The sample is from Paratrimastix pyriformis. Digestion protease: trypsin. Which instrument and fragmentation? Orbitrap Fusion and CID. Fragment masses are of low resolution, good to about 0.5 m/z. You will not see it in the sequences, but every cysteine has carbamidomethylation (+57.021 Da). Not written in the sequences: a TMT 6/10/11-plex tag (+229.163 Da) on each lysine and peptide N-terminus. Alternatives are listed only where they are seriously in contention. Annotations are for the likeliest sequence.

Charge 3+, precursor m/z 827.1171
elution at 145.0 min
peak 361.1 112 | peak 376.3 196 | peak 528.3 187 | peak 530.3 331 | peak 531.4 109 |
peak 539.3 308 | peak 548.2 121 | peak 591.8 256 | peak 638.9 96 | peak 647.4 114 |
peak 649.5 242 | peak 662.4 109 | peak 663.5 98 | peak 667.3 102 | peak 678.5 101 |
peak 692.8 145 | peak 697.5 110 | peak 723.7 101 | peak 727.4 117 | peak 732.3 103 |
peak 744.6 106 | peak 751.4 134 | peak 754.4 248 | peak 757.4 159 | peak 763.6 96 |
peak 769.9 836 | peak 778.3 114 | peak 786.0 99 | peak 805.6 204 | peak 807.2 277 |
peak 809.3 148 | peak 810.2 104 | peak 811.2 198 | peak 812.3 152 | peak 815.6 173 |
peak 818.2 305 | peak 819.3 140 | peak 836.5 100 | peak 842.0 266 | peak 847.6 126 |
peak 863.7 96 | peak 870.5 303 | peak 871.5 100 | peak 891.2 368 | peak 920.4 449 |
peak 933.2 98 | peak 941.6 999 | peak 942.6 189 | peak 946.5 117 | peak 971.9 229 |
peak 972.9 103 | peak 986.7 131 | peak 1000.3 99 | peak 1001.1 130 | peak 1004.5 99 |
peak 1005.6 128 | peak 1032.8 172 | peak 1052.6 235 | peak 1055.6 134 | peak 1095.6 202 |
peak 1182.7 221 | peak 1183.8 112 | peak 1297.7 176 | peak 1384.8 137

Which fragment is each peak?
- y(1), 376.3
- y(2), 539.3
- y(3), 667.3
- y(4), 754.4
- y(7), 1095.6
- y(8), 1182.7
- y(11)++, 769.9
- y(12)++, 805.6
- b(5), 757.4
- b(6), 870.5
- b(7), 941.6
- b(10), 1297.7
- b(11), 1384.8
- b(11)++, 692.8
- b(14)++, 863.7
- b(10)++ or y(3)-H2O, 649.5
- b(6) iso1, 871.5
- b(7) iso1, 942.6
- y(8) iso1, 1183.8

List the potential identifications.
EDLGLLAPCVSPIMSQYK
Confidence: 99%